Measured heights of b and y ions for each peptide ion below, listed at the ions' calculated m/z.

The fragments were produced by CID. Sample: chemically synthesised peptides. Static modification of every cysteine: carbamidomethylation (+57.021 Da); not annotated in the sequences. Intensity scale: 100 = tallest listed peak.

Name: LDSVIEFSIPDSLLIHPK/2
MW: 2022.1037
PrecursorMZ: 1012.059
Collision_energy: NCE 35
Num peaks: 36
316.150 1 b3+
381.224 15 y3+
415.219 6 b4+
494.309 6 y4+
510.298 6 y9++
528.303 5 b5+
566.840 1 y10++
607.393 6 y5+
610.356 2 y11++
657.345 7 b6+
683.890 4 y12++
720.477 4 y6+
748.411 10 y13++
804.414 12 b7+
807.509 28 y7+
854.488 4 y15++
890.480 8 b16++
891.446 14 b8+
898.004 11 y16++
922.536 7 y8+
939.006 7 b17++
955.517 3 y17++
1004.530 15 b9+
1019.588 100 y9+
1101.583 3 b10+
1132.672 30 y10+
1216.610 4 b11+
1219.704 45 y11+
1303.642 1 b12+
1366.773 25 y12+
1495.816 22 y13+
1529.810 2 b14+
1608.900 5 y14+
1642.894 6 b15+
1779.953 10 b16+
1877.005 1 b17+

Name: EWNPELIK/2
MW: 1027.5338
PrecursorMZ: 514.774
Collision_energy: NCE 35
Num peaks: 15
147.113 2 y1+
260.197 9 y2+
300.192 2 y5++
316.129 4 b2+
357.213 9 y6++
373.281 6 y3+
430.172 10 b3+
450.253 4 y7++
502.324 5 y4+
527.225 1 b4+
599.376 100 y5+
713.419 19 y6+
769.352 1 b6+
882.436 5 b7+
899.499 2 y7+

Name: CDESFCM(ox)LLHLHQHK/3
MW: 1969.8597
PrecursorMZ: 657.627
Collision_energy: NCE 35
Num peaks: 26
275.148 1 y4++
276.065 17 b2+
284.172 2 y2+
400.220 6 y6++
405.107 24 b3+
412.230 4 y3+
456.762 6 y7++
492.139 6 b4+
513.304 3 y8++
549.289 9 y4+
639.208 20 b5+
662.373 2 y5+
666.837 13 y10++
711.796 1 b11++
740.371 45 y11++
780.326 5 b12++
783.887 93 y12++
799.239 2 b6+
799.432 9 y6+
844.355 7 b13++
848.408 100 y13++
905.922 26 y14++
912.516 13 y7+
946.274 2 b7+
1025.600 1 y8+
1059.358 2 b8+

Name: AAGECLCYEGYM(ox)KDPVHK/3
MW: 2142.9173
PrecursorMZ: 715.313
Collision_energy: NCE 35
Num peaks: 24
240.650 2 y4++
284.172 2 y2+
329.146 6 b4+
435.729 1 y7++
480.293 20 y4+
489.176 2 b5+
517.260 2 y8++
545.771 10 y9++
595.320 3 y5+
602.260 7 b6+
610.292 4 y10++
691.824 38 y11++
762.291 4 b7+
771.839 38 y12++
828.381 37 y13++
832.823 20 b14++
908.397 82 y14++
925.354 2 b8+
930.884 2 b16++
972.918 14 y15++
999.413 5 b17++
1001.429 100 y16++
1036.947 4 y17++
1054.397 3 b9+

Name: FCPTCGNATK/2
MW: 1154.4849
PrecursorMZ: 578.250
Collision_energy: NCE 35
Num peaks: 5
308.106 31 b2+
424.700 7 y8++
504.716 2 y9++
650.293 1 y6+
848.393 100 y8+

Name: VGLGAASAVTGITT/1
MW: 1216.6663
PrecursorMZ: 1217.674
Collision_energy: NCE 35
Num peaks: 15
469.277 2 b6+
492.266 1 y5+
556.309 1 b7+
591.335 3 y6+
627.346 12 b8+
662.372 2 y7+
726.414 23 b9+
749.404 4 y8+
820.441 2 y9+
827.462 14 b10+
884.484 23 b11+
948.500 2 y11+
997.568 100 b12+
1061.584 2 y12+
1098.615 41 b13+

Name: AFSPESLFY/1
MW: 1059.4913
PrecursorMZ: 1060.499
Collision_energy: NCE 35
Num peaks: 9
329.150 2 y2+
403.198 1 b4+
529.266 3 y4+
532.240 11 b5+
619.272 7 b6+
732.356 84 b7+
755.361 100 y6+
842.393 40 y7+
879.425 91 b8+

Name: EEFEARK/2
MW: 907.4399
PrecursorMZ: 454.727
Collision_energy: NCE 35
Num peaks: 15
147.113 13 y1+
252.150 7 y4++
259.092 26 b2+
303.214 21 y2+
325.685 80 y5++
374.251 80 y3+
381.674 26 b6++
390.206 81 y6++
406.161 17 b3+
503.294 46 y4+
535.203 19 b4+
606.241 4 b5+
650.362 100 y5+
762.342 39 b6+
779.405 17 y6+

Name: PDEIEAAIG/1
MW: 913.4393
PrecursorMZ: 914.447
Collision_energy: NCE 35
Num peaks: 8
342.130 10 b3+
455.214 16 b4+
460.240 3 y5+
573.324 7 y6+
584.256 22 b5+
655.293 31 b6+
726.330 100 b7+
839.415 70 b8+